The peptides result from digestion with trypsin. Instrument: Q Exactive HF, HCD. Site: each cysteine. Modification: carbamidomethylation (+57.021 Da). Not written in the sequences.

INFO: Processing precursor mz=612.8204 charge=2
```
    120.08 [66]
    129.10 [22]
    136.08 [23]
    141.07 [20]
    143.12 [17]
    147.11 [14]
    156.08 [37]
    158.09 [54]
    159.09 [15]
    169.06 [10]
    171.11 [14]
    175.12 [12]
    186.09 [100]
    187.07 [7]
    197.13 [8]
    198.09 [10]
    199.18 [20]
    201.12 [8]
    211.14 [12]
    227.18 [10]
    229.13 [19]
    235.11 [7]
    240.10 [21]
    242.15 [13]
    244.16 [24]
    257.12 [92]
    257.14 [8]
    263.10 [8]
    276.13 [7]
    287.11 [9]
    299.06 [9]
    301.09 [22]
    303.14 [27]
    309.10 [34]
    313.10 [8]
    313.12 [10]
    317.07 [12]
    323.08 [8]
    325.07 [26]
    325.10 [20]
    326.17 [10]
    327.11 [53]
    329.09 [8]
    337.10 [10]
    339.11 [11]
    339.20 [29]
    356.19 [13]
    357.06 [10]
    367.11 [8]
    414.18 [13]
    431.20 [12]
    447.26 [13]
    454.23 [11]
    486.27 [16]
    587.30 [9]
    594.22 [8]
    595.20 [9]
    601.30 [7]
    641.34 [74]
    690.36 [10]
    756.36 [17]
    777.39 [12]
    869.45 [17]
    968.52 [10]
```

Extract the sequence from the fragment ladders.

The uncharged mass of the precursor at m/z 612.8204 (2+) is 1223.626 Da.

y series, C-terminal residue first, counted from water plus a proton (19.018):
y1 156.08: +137.06 = H
y2 303.14: +147.06 = F
y3 431.20: +128.06 = Q
y5 641.34: +210.14 = a gap that could be L/I + P
y6 756.36: +115.02 = D
y7 869.45: +113.09 = L/I
y8 968.52: +99.07 = V
The last y ion falls 256.11 short of MH+, which corresponds to maybe Q + Q

b-ion ladder, read starting at the N-terminus, from a single proton (1.007):
b2 186.09: +185.08 = a gap that could be A + N, or G + Q
b3 257.12: +71.03 = A
b4 356.19: +99.07 = V

The steps fix <gap 185.08>AVLD<gap 210.14>QFH, where a mass stands for residues that they leave open. L is written for L/I.

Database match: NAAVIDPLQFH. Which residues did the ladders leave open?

The gap of 185.08 is NA, calculated 185.080.
The gap of 210.14 is PL, calculated 210.137.
Calculated mass 1223.630 Da; observed 1223.626 Da.

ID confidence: secure, 99%
Fragment annotation: immonium F (120.08), internal-AV-CO (143.12), y1 (156.08), a2 (158.09), b2-NH3 (169.06), internal-AV (171.11), b2 (186.09), internal-PL (211.14), a3 (229.13), b3-NH3 (240.10), internal-LQ (242.15), b3 (257.12), internal-QF (276.13), y2 (303.14), internal-IDP (326.17), internal-PLQ (339.20), b4 (356.19), y3-NH3 (414.18), y3 (431.20), internal-DPLQ (454.23), internal-PLQF (486.27), y5 (641.34), y6 (756.36), y7 (869.45), y8 (968.52)